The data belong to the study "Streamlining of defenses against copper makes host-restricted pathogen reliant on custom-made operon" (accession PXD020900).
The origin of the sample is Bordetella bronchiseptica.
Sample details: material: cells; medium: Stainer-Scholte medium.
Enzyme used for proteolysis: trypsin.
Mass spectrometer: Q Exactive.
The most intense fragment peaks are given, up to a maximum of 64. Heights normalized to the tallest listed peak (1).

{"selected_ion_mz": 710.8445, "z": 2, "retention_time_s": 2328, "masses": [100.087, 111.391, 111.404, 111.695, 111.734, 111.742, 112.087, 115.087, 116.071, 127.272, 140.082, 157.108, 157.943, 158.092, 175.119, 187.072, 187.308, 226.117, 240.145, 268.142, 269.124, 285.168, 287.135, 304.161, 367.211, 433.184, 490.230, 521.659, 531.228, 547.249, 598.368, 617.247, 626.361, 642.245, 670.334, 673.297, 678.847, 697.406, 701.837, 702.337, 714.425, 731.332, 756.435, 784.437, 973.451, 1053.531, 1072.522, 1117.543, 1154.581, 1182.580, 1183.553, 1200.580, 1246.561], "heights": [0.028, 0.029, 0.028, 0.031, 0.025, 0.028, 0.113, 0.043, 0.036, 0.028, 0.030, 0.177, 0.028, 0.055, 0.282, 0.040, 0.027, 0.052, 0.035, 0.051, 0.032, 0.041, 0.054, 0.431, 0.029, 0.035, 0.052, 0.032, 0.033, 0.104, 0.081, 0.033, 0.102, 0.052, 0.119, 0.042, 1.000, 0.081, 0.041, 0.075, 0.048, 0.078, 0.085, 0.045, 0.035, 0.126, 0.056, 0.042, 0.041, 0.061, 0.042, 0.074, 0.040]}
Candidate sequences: {"RQVLEASM(ox)GEER": "almost certain"}
Modified residues: oxidation on M8; Theoretical neutral mass: 1419.6776 Da; Share of listed intensity explained: 74%; Bonds covered: 7 of 11; Protein: 30S ribosomal protein S1 (rpsA, A0ABR4RBB5); Position in protein: 181-192; Organism: Bordetella bronchiseptica; Stretches of unproven order: R1-Q2, V3-E5, G9-E10
Ion assignments:
175.119 → y_1
304.161 → y_2
490.230 → y_4
285.168 → b_2
626.361 → b_5
697.406 → b_6
784.437 → b_7
1117.543 → b_10
1246.561 → b_11
157.108 → y_1-H2O
158.092 → y_1-NH3
287.135 → y_2-NH3
731.332 → y_7-CH4SO
1072.522 → y_10-CH4SO
1200.580 → y_11-CH4SO
268.142 → b_2-NH3
367.211 → b_3-NH3
1053.531 → b_10-CH4SO
1182.580 → b_11-CH4SO
598.368 → a_5
756.435 → a_7
678.847 → parent-CH4SO 2+
701.837 → parent-H2O 2+
702.337 → parent-NH3 2+
112.087 → imm(R-NH3)